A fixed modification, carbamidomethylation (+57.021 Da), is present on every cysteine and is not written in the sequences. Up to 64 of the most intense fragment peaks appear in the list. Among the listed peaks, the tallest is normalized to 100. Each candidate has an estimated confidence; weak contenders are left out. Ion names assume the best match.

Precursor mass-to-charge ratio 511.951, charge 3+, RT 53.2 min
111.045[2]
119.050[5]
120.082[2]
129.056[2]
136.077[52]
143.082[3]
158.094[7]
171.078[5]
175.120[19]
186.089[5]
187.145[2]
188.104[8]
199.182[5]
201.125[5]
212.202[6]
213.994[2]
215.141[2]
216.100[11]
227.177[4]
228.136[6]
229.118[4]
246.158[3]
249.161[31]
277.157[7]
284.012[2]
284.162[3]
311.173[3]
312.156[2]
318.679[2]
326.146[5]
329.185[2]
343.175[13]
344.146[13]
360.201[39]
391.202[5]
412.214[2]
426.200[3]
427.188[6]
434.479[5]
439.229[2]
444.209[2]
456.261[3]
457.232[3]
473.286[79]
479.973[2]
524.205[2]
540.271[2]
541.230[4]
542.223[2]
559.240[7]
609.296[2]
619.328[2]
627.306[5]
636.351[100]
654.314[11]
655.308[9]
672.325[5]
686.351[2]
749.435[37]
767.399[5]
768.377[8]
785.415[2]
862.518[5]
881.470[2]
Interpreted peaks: 175.12 is y1 +R, 246.16 is y2 +A, 360.20 is y3 +N, 473.29 is y4 +I, 636.35 is y5 +Y, 318.68 is y5++, 749.44 is y6 +L, 862.52 is y7 +L, 216.10 is b2 +NT, 329.19 is b3 +L, 444.21 is b4 +D, 559.24 is b5 +D, 672.33 is b6 +L, 785.42 is b7 +L, 158.09 is y1-NH3, 343.18 is y3-NH3, 456.26 is y4-NH3, 619.33 is y5-NH3, 311.17 is b3-H2O, 312.16 is b3-NH3, 426.20 is b4-H2O, 427.19 is b4-NH3, 541.23 is b5-H2O, 654.31 is b6-H2O, 767.40 is b7-H2O, 768.38 is b7-NH3, 881.47 is b8-NH3, 188.10 is a2, 186.09 is internal-NA, 187.15 is internal-TL-CO, 199.18 is internal-LL-CO, 201.13 is internal-LD-CO, 215.14 is internal-TL, 227.18 is internal-LL, 228.14 is internal-IN, 229.12 is internal-LD, 249.16 is internal-LY-CO, 277.16 is internal-LY, 344.15 is internal-LDD, 391.20 is internal-YIN, 457.23 is internal-LDDL, 136.08 is imm Y
Best match: NTLDDLLLYINAR
Chance of being right: 0.99
Elemental formula: C68H112N18O22 | Calculated monoisotopic mass: 1532.8199 Da | Intensity explained: 88% | Bonds covered: 11 of 12 | Protein's organism: Homo sapiens | Residues the ladder does not order: N1-T2

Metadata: The analysed material came from Homo sapiens. Fragmentation by HCD.